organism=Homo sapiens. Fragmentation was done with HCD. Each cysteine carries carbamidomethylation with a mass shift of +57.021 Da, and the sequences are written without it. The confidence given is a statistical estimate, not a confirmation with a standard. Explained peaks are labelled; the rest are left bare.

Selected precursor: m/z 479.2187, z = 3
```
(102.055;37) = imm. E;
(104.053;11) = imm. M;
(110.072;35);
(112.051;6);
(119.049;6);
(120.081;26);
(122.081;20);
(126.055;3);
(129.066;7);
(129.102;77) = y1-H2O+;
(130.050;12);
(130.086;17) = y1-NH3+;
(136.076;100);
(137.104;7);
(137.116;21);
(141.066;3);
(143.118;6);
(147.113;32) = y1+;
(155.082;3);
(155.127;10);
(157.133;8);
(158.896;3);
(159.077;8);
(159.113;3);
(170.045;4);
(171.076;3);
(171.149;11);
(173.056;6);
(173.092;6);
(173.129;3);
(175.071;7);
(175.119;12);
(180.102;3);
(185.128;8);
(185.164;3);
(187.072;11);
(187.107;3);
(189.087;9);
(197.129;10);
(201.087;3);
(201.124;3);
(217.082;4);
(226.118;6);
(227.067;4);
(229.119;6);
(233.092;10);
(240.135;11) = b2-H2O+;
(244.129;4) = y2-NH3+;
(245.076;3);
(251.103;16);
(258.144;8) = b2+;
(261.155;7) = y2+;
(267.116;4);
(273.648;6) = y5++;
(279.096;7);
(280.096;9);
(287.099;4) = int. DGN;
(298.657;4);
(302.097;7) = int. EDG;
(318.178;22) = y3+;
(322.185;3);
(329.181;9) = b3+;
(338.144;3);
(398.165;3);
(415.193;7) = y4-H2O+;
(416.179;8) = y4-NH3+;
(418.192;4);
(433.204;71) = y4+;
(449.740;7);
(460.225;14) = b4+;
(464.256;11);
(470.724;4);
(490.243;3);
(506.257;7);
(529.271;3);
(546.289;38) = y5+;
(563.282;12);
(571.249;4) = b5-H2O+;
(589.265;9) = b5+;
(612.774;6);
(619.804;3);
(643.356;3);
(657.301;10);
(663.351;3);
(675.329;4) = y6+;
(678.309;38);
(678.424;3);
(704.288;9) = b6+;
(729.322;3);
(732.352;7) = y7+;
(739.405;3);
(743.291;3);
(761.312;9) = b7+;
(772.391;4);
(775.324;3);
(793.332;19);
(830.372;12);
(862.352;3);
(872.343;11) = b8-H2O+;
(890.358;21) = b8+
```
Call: KEAMEDGEIDGNK [99%]
Mods: none; Calculated mass: 1434.6297 Da; Precursor mass error: +3.2 ppm; Share of listed intensity explained: 42%; Bond coverage: 11 of 12; Source protein: Nucleolin (NCL, P19338); Position in protein: 627-639; Organism: Homo sapiens; Neutral mass: 1434.634 Da; Order not shown by the fragments: K1-E2